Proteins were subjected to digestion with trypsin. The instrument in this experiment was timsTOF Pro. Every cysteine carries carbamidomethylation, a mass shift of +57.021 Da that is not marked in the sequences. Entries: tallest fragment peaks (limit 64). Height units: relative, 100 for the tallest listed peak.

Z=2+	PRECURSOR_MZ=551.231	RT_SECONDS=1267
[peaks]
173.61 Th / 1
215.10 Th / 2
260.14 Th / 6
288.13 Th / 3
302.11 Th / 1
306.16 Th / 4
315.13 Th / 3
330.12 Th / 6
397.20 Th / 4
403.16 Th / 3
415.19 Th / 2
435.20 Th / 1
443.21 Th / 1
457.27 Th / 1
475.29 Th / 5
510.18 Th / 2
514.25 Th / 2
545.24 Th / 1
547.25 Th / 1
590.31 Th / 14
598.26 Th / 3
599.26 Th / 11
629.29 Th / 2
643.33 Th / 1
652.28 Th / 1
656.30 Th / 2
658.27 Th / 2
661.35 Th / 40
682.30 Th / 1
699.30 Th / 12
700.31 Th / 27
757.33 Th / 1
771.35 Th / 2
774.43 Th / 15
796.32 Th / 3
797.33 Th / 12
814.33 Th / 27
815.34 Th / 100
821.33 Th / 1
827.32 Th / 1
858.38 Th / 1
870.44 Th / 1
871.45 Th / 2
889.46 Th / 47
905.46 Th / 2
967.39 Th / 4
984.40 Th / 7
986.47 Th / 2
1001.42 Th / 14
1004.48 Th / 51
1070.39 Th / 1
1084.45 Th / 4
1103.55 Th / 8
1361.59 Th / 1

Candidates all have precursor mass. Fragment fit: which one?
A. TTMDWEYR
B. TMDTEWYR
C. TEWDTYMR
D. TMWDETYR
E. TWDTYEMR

E
Ion types: b and y; matched: 0 for A, 1 for B, 2 for C, 1 for D and 8 for E.

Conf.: 0.99
Annotation:
ion	m/z
y_2	306.16
y_3	435.20
y_4	598.26
y_5	699.30
y_6	814.33
b_2	288.13
b_3	403.16
b_6	796.32
a_2	260.14